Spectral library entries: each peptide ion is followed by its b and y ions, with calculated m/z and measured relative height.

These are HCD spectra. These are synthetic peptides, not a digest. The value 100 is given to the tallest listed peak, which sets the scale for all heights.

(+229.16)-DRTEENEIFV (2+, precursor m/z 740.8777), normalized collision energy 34
552.262 : 100 "b7²⁺"
608.804 : 24 "b8²⁺"
1103.517 : 20 "b7"
487.741 : 19 "b6²⁺"
265.155 : 17 "y2"
682.338 : 9 "b9²⁺"
430.719 : 8 "b5²⁺"
345.197 : 4 "b1"
974.474 : 4 "b6"
1216.601 : 4 "b8"
118.086 : 2 "y1"
860.431 : 2 "b5"
501.298 : 1 "b2"

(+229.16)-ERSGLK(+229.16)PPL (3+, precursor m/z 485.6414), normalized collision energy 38
326.207 : 100 "y3"
229.155 : 65 "y2"
565.358 : 24 "b6²⁺"
258.161 : 10 "b2²⁺"
772.451 : 7 "b5"
548.856 : 4 "y8²⁺"
683.465 : 4 "y4"
301.677 : 3 "b3²⁺"
330.187 : 3 "b4²⁺"
359.213 : 3 "b1"
386.729 : 3 "b5²⁺"
515.314 : 3 "b2"
613.885 : 3 "b7²⁺"
940.603 : 1 "y7"

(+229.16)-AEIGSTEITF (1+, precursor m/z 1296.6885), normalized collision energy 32
917.478 : 100 "b7"
430.250 : 76 "b2"
543.334 : 42 "b3"
1030.562 : 42 "b8"
687.387 : 30 "b5"
600.355 : 29 "b4"
788.435 : 25 "b6"
301.207 : 16 "b1"
1131.609 : 16 "b9"
267.134 : 1 "y2"

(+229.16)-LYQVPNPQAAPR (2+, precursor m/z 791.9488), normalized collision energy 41
634.376 : 100 "b3"
343.254 : 64 "b1"
850.453 : 63 "y8"
733.445 : 54 "b4"
506.318 : 48 "b2"
1240.643 : 26 "y11"
639.357 : 24 "y6"
272.172 : 23 "y2"
944.540 : 20 "b6"
175.119 : 18 "y1"
949.521 : 15 "y9"
1077.580 : 13 "y10"
414.246 : 9 "y4"
343.209 : 8 "y3"
753.400 : 4 "y7"
542.305 : 2 "y5"
830.497 : 2 "b5"

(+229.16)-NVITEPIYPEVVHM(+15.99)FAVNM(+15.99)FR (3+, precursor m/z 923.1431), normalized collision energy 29
786.456 : 100 "b5"
996.593 : 75 "b7"
1159.656 : 64 "b8"
556.366 : 24 "b3"
657.413 : 20 "b4"
900.440 : 20 "y7"
1184.534 : 17 "y9"
860.977 : 16 "b13²⁺"
592.771 : 15 "y9²⁺"
443.282 : 14 "b2"
883.509 : 13 "b6"
1047.475 : 13 "y8"
175.119 : 12 "y1"
804.887 : 11 "y13²⁺"
1583.888 : 10 "b12"
1608.766 : 10 "y13"
1385.751 : 9 "b10"
753.371 : 8 "y6"
934.495 : 8 "b14²⁺"
1484.820 : 8 "b11"
344.213 : 7 "b1"
583.266 : 7 "y4"
682.334 : 6 "y5"
1283.602 : 5 "y10"
642.305 : 4 "y10²⁺"
691.839 : 4 "y11²⁺"
886.418 : 4 "y14²⁺"
469.223 : 3 "y3"

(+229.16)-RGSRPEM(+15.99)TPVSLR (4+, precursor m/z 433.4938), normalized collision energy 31
571.356 : 100 "y5"
375.235 : 82 "y3"
175.119 : 47 "y1"
474.303 : 41 "y4"
304.845 : 35 "b6³⁺"
286.182 : 29 "y5²⁺"
387.540 : 24 "b8³⁺"
353.857 : 12 "b7³⁺"
452.913 : 12 "b10³⁺"
481.924 : 12 "b11³⁺"
580.806 : 12 "b8²⁺"
672.404 : 12 "y6"
288.203 : 6 "y2"
456.764 : 6 "b6²⁺"
678.866 : 6 "b10²⁺"

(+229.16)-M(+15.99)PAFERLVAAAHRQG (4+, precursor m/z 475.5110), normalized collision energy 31
497.258 : 100 "y4"
249.133 : 80 "y4²⁺"
377.206 : 57 "b1"
666.371 : 49 "b10²⁺"
568.295 : 48 "y5"
630.852 : 46 "b9²⁺"
360.199 : 45 "y3"
677.871 : 42 "y12²⁺"
284.651 : 38 "y5²⁺"
595.334 : 29 "b8²⁺"
545.799 : 24 "b7²⁺"
639.332 : 23 "y6"
701.889 : 19 "b11²⁺"
320.170 : 17 "y6²⁺"
508.279 : 14 "y14³⁺"
710.369 : 13 "y7"
489.257 : 12 "b6²⁺"
604.336 : 12 "y11²⁺"
545.295 : 11 "b3"
761.916 : 11 "y14²⁺"
355.688 : 9 "y7²⁺"
461.764 : 8 "y9²⁺"
713.389 : 6 "y13²⁺"
539.815 : 4 "y10²⁺"
565.982 : 4 "b13³⁺"
204.098 : 3 "y2"
405.222 : 3 "y8²⁺"
452.249 : 3 "y12³⁺"
513.948 : 2 "b12³⁺"
403.227 : 1 "y11³⁺"

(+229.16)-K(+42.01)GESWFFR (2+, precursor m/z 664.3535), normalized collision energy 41
175.119 : 100 "y1"
673.372 : 59 "b4"
586.340 : 39 "b3"
400.276 : 38 "b1"
859.451 : 27 "b5"
742.367 : 23 "y5"
928.431 : 19 "y7"
322.187 : 17 "y2"
457.297 : 15 "b2"
1006.520 : 10 "b6"
469.256 : 9 "y3"
337.190 : 4 "b4²⁺"
871.410 : 3 "y6"
430.229 : 1 "b5²⁺"

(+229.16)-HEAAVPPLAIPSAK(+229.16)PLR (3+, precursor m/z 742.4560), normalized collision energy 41
638.346 : 100 "b4"
567.309 : 71 "b3"
496.272 : 52 "b2"
737.414 : 44 "b5"
367.229 : 36 "b1"
997.636 : 34 "y7"
284.158 : 32 "b3²⁺"
175.119 : 27 "y1"
248.639 : 16 "b2²⁺"
319.677 : 16 "b4²⁺"
385.256 : 12 "y3"
369.211 : 7 "b5²⁺"
499.321 : 7 "y7²⁺"
742.427 : 7 "b13²⁺"
1181.757 : 5 "y9"
1391.894 : 5 "y11"
1488.946 : 5 "y12"
900.583 : 4 "y6"
417.737 : 3 "b6²⁺"
288.203 : 2 "y2"
813.551 : 2 "y5"
1110.720 : 2 "y8"
1294.841 : 2 "y10"
184.118 : 1 "b1²⁺"

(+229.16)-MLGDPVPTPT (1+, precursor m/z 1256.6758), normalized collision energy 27
842.464 : 100 "b6"
646.343 : 99 "b4"
1040.565 : 30 "b8"
415.219 : 9 "y4"
743.396 : 9 "b5"
611.340 : 7 "y6"
217.118 : 5 "y2"
474.295 : 5 "b2"
361.211 : 4 "b1"
531.316 : 3 "b3"
1137.618 : 3 "b9"
896.472 : 2 "y9"
939.517 : 2 "b7"
726.367 : 1 "y7"

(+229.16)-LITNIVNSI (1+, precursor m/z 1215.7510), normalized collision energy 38
671.429 : 100 "b4"
343.254 : 86 "b1"
456.338 : 50 "b2"
557.386 : 37 "b3"
784.513 : 34 "b5"
883.581 : 11 "b6"
997.624 : 4 "b7"
219.134 : 1 "y2"
1084.656 : 1 "b8"

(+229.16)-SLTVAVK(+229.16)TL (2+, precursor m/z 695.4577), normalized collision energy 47
531.334 : 100 "b3"
317.202 : 96 "b1"
701.440 : 71 "b5"
630.402 : 62 "b4"
430.286 : 59 "b2"
590.407 : 26 "y3"
800.508 : 16 "b6"
760.513 : 14 "y5"
689.476 : 13 "y4"
859.581 : 5 "y6"
579.387 : 4 "b7²⁺"
960.629 : 4 "y7"
1073.713 : 1 "y8"

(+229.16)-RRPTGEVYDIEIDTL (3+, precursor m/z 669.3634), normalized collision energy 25
773.415 : 100 "b11²⁺"
887.470 : 79 "b13²⁺"
829.957 : 46 "b12²⁺"
652.351 : 40 "b9²⁺"
233.150 : 34 "y2"
708.893 : 21 "b10²⁺"
937.994 : 11 "b14²⁺"
132.102 : 10 "y1"
348.177 : 6 "y3"
594.838 : 1 "b8²⁺"